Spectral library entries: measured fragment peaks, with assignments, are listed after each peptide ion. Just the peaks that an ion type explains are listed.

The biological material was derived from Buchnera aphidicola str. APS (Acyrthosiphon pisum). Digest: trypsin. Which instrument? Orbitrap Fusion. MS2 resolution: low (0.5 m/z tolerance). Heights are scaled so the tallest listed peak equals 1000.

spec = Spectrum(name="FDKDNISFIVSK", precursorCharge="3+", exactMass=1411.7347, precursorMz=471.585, peaks={120.08: (1000, "imm(F)"), 129.11: (488, "y1-H2O"), 147.10: (256, "y1"), 216.09: (139, "y2-H2O"), 234.18: (591, "y2"), 333.21: (359, "y3"), 391.23: (84, "b3"), 446.28: (182, "y4"), 506.25: (124, "b4"), 593.49: (193, "y5"), 603.20: (103, "b5-NH3"), 620.33: (274, "b5"), 621.40: (88, "b5 13C"), 680.40: (309, "y6"), 681.41: (138, "y6 13C")})
Chance of being right: 0.99

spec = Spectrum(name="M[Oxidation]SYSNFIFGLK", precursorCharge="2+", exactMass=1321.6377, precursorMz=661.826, peaks={129.07: (385, "y1-H2O"), 136.12: (882, "imm(Y)"), 147.06: (492, "y1"), 207.11: (352, "a2"), 235.18: (584, "b2"), 260.23: (308, "y2"), 317.27: (475, "y3"), 398.16: (248, "b3"), 464.32: (863, "y4"), 545.02: (154, "y9 2+"), 577.33: (349, "y5"), 599.20: (158, "b5"), 652.70: (195, "parent-H2O 2+"), 724.63: (305, "y6"), 838.56: (333, "y7"), 925.57: (1000, "y8"), 926.53: (243, "y8 13C"), 1088.69: (642, "y9"), 1089.69: (310, "y9 13C"), 1175.74: (365, "y10")})
Chance of being right: 0.99

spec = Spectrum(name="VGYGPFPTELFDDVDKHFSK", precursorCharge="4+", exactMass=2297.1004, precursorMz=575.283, peaks={120.09: (1000, "imm(F)"), 129.20: (248, "a2 or y1-H2O"), 136.08: (593, "imm(Y)"), 157.04: (147, "b2"), 217.15: (290, "y2-NH3"), 234.10: (266, "y2"), 302.22: (137, "b3-H2O"), 381.30: (275, "y3"), 446.33: (221, "a5"), 474.25: (197, "b5"), 518.34: (240, "y4"), 560.29: (518, "y14 3+"), 593.35: (197, "a6"), 619.56: (581, "y10 2+"), 621.36: (313, "b6"), 646.48: (235, "y5"), 731.53: (202, "y12-H2O 2+"), 740.67: (275, "y12 2+"), 761.51: (258, "y6"), 762.42: (136, "y6 13C"), 781.98: (136, "y13-H2O 2+"), 790.82: (225, "y13 2+"), 839.58: (475, "y14 2+"), 975.59: (157, "y8"), 1237.63: (189, "y10")})
Chance of being right: 0.99